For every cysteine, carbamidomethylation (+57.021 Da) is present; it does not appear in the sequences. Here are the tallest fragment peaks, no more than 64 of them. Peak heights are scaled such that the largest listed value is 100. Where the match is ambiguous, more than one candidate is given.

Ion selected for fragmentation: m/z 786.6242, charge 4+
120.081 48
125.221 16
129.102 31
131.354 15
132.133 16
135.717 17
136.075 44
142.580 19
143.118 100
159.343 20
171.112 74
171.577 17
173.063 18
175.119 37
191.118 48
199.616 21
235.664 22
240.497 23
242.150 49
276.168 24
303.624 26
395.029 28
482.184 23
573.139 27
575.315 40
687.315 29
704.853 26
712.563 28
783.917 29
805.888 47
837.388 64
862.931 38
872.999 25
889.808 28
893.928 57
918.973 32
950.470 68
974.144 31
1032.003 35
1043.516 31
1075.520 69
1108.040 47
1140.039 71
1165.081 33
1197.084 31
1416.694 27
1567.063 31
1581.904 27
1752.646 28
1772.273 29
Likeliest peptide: GIAFDTM[+15.9949]LESYILNSVAGRHDM[+15.9949]DSLAER - fairly high, 90%
Modified residues: oxidation on M7 and oxidation on M22 | Bond coverage: 10 of 27 | Protein: DNA polymerase I (polA, P00582) | Residues: 437-464 | Species: Escherichia coli | Measured neutral mass: 3142.468 Da | Stretches of unproven order: G1-I2, F4-L8, L13-V16, A17-D23, S24-E27
Fragment assignments: 175.119 is y1; 575.315 is y5; 687.315 is y12^2+; 893.928 is y16^2+; 950.470 is y17^2+; 1032.003 is y18^2+; 1075.520 is y19^2+; 1140.039 is y20^2+; 171.112 is b2; 242.150 is b3; 1043.516 is y19-64^2+; 1108.040 is y20-64^2+; 143.118 is a2; 120.081 is imm F; 136.075 is imm Y

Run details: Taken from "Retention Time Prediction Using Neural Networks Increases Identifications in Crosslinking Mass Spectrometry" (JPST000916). In terms of species, the sample is from Escherichia coli. The sample: material: Fanconi anaemia monoubiquitin ligase complex; extract: SCX fractionation; fraction: SCX 25 to 28. Digestion: trypsin. Instrument = Q Exactive.